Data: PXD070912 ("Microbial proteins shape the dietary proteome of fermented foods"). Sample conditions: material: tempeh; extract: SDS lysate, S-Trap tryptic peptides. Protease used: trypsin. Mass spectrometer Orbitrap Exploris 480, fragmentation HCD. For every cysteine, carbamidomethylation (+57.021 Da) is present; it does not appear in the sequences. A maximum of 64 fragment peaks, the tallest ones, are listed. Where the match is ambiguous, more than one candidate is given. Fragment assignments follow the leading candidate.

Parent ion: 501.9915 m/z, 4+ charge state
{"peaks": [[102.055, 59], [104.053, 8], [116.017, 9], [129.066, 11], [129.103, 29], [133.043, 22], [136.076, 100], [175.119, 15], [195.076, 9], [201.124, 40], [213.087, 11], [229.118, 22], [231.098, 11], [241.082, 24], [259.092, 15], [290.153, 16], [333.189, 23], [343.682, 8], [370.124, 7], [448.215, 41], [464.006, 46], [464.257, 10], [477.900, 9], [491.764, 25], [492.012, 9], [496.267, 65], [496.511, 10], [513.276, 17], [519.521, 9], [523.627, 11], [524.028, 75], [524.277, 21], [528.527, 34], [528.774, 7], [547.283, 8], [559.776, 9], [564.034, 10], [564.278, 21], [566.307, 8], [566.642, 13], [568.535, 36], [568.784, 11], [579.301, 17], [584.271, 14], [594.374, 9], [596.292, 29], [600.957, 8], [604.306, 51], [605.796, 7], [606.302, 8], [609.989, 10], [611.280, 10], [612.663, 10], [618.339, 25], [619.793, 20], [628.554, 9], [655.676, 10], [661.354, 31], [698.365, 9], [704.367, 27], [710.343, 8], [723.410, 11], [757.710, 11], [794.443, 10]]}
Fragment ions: 136.076 -> imm(Y); 175.119 -> y1; 201.124 -> a2; 229.118 -> b2; 333.189 -> y3; 448.215 -> y4; 547.283 -> y5; 584.271 -> b10²⁺; 604.306 -> y6; 611.280 -> b11-NH3²⁺; 619.793 -> b11²⁺
Sequence: DINKQHDTTNAYGVDTGR - 90%
Calculated mass: 2003.9297 Da | Share of listed intensity explained: 27% | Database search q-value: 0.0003 | Termini: one end was not made by the enzyme | Order not fixed by the main ion series: D1-I2, N3-N10, T16-G17